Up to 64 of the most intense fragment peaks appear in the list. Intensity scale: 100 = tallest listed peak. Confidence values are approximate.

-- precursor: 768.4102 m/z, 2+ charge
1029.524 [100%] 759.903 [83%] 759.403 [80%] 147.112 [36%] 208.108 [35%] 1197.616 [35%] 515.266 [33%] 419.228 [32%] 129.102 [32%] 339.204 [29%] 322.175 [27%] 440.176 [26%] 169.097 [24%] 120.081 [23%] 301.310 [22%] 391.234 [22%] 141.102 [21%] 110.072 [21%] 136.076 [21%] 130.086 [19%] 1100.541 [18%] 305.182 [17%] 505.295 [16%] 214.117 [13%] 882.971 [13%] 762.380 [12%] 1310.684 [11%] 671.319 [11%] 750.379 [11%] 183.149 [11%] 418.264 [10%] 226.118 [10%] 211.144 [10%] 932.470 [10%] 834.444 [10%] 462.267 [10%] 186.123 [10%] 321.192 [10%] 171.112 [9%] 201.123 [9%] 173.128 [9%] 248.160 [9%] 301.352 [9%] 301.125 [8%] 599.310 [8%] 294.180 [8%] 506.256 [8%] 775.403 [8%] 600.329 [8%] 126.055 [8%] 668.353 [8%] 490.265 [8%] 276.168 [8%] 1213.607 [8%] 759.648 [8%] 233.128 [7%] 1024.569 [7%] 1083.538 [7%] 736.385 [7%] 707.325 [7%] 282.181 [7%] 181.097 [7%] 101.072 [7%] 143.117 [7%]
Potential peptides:
1. QPLPAPYTYSIGTK	99%
PTMs: none | Molecular formula: C72H110N16O21 | Calculated monoisotopic mass: 1534.8031 Da | Explained intensity: 74% | Backbone bonds with an ion: 11 of 13 | Protein match: Tyrosine-protein phosphatase non-receptor type 23 (Ptpn23, Q6PB44) | Protein positions: 937-950 | Measured neutral mass: 1534.806 Da | Stretches of unproven order: Q1-P2, Y7-T8
Assignments:
1029.524 [100%](y9+) 759.903 [83%](parent-NH3++) 759.403 [80%](parent-H2O++) 147.112 [36%](y1+) 208.108 [35%](b2-H2O+) 1197.616 [35%](y11+) 515.266 [33%](y9++) 419.228 [32%](b4-NH3+) 129.102 [32%](y1-H2O+) 339.204 [29%](b3+) 322.175 [27%](b3-NH3+) 440.176 [26%](unassigned) 169.097 [24%](int. PA) 120.081 [23%](unassigned) 301.310 [22%](unassigned) 391.234 [22%](unassigned) 141.102 [21%](int. PA-CO) 110.072 [21%](unassigned) 136.076 [21%](immonium Y) 130.086 [19%](y1-NH3+) 1100.541 [18%](y10+) 305.182 [17%](y3+) 505.295 [16%](y5+) 214.117 [13%](unassigned) 882.971 [13%](unassigned) 762.380 [12%](unassigned) 1310.684 [11%](y12+) 671.319 [11%](unassigned) 750.379 [11%](b7-NH3+) 183.149 [11%](int. PL-CO) 418.264 [10%](y4+) 226.118 [10%](b2+) 211.144 [10%](int. PL) 932.470 [10%](y8+) 834.444 [10%](unassigned) 462.267 [10%](unassigned) 186.123 [10%](unassigned) 321.192 [10%](b3-H2O+) 171.112 [9%](int. IG) 201.123 [9%](int. SI) 173.128 [9%](int. SI-CO) 248.160 [9%](y2+) 301.352 [9%](unassigned) 301.125 [8%](unassigned) 599.310 [8%](y11++) 294.180 [8%](unassigned) 506.256 [8%](y9-H2O++) 775.403 [8%](unassigned) 600.329 [8%](unassigned) 126.055 [8%](unassigned) 668.353 [8%](y6+) 490.265 [8%](b5-NH3+) 276.168 [8%](unassigned) 1213.607 [8%](b11-H2O+) 759.648 [8%](unassigned) 233.128 [7%](unassigned) 1024.569 [7%](unassigned) 1083.538 [7%](y10-NH3+) 736.385 [7%](unassigned) 707.325 [7%](unassigned) 282.181 [7%](int. LPA) 181.097 [7%](unassigned) 101.072 [7%](a1+) 143.117 [7%](int. IG-CO)

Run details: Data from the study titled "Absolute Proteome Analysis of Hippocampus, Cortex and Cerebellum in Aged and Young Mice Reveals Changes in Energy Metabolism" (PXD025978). This sample is of Mus musculus origin. Experimental condition: strain: C57BL/10J; extract: SDS lysate, MED FASP LysC and trypsin digest. Digestion: trypsin. Recorded with HCD fragmentation (instrument: Q Exactive HF).